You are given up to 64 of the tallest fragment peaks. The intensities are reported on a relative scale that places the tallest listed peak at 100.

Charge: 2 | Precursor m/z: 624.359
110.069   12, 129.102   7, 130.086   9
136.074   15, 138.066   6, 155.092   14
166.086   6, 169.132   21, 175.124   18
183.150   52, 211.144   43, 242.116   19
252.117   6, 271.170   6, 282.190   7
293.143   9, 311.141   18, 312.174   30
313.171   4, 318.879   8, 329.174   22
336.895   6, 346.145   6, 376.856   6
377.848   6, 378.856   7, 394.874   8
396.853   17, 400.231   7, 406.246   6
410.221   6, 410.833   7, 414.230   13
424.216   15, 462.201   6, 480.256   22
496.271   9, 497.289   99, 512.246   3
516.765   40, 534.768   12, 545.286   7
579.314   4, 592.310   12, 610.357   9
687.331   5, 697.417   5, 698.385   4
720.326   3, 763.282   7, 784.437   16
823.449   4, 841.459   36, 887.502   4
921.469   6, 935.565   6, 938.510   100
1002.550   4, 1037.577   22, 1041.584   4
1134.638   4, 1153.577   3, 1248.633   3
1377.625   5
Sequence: LPVPGSSIPAPGR
Certainty: firm
Mods: none
Calculated monoisotopic mass: 1246.7034 Da
Backbone bonds with an ion: 8 of 12
Protein: Hypothetical membrane protein (Cgl2830, Q8NLV6)
Position in protein: 103-115
Observed mass: 1246.703 Da
Residues whose order the peaks leave open: A10-R13
Ions assigned:
110.069   12 "?", 129.102   7 "?", 130.086   9 "?"
136.074   15 "?", 138.066   6 "?", 155.092   14 "?"
166.086   6 "?", 169.132   21 "?", 175.124   18 "?"
183.150   52 "a2", 211.144   43 "b2", 242.116   19 "PGS internal"
252.117   6 "?", 271.170   6 "?", 282.190   7 "?"
293.143   9 "?", 311.141   18 "?", 312.174   30 "y3-NH3"
313.171   4 "?", 318.879   8 "?", 329.174   22 "?"
336.895   6 "?", 346.145   6 "?", 376.856   6 "?"
377.848   6 "?", 378.856   7 "?", 394.874   8 "?"
396.853   17 "?", 400.231   7 "y4", 406.246   6 "?"
410.221   6 "?", 410.833   7 "?", 414.230   13 "?"
424.216   15 "?", 462.201   6 "?", 480.256   22 "y5-NH3"
496.271   9 "?", 497.289   99 "y5", 512.246   3 "?"
516.765   40 "?", 534.768   12 "?", 545.286   7 "?"
579.314   4 "?", 592.310   12 "?", 610.357   9 "y6"
687.331   5 "?", 697.417   5 "?", 698.385   4 "?"
720.326   3 "?", 763.282   7 "?", 784.437   16 "y8"
823.449   4 "y9-H2O", 841.459   36 "y9", 887.502   4 "?"
921.469   6 "y10-NH3", 935.565   6 "?", 938.510   100 "y10"
1002.550   4 "?", 1037.577   22 "y11", 1041.584   4 "?"
1134.638   4 "y12", 1153.577   3 "?", 1248.633   3 "?"
1377.625   5 "?"

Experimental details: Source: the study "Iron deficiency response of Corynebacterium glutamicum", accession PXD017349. Sample species: Corynebacterium glutamicum ATCC 13032. Conditions of this sample: strain: ATCC 13032; genotype: wild type; material: cells; medium: glucose minimal medium; time: late exponential phase; treatment: regular iron; dose: 36 µM iron. Proteins were digested with trypsin. Instrument: TripleTOF 6600.